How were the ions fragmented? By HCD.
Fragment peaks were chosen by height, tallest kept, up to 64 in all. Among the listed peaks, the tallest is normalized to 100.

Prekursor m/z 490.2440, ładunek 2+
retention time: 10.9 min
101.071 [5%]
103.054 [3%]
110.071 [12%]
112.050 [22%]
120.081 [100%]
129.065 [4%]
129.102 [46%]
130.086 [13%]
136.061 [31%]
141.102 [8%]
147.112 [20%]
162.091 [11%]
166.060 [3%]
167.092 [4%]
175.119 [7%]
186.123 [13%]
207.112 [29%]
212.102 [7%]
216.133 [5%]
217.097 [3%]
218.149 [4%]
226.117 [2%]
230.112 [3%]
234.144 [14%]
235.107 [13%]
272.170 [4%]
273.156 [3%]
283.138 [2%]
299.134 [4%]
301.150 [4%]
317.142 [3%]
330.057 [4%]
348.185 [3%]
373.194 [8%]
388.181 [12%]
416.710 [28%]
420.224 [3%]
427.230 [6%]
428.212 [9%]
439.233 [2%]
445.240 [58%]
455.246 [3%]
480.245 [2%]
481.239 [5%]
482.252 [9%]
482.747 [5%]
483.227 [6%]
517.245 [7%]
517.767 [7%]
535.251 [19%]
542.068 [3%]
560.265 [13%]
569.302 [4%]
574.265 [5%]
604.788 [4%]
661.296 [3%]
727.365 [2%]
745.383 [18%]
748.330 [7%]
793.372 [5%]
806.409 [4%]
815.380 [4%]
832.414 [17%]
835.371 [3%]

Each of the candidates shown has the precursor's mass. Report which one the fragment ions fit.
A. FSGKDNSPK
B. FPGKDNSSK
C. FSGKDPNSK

C - FSGKDPNSK. Matched b and y ions: 10 for A, 4 for B and 12 for C.

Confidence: 99%
Explained peaks:
120.081: Imm-F
129.102: y1-18
130.086: y1-17
147.112: y1
186.123: int(GK)
207.112: a2
212.102: int(PN)
216.133: y2-18
217.097: b2-18
234.144: y2
235.107: b2
273.156: int(SGK)
299.134: int(PNS)
301.150: int(GKD)
348.185: y3
373.194: y7^2
388.181: int(SGKD)
416.710: y8^2
420.224: b4
427.230: y4-18
428.212: y4-17
445.240: y4
481.239: precursor-18^2
517.245: b5-18
535.251: b5
560.265: y5
727.365: y7-18
745.383: y7
832.414: y8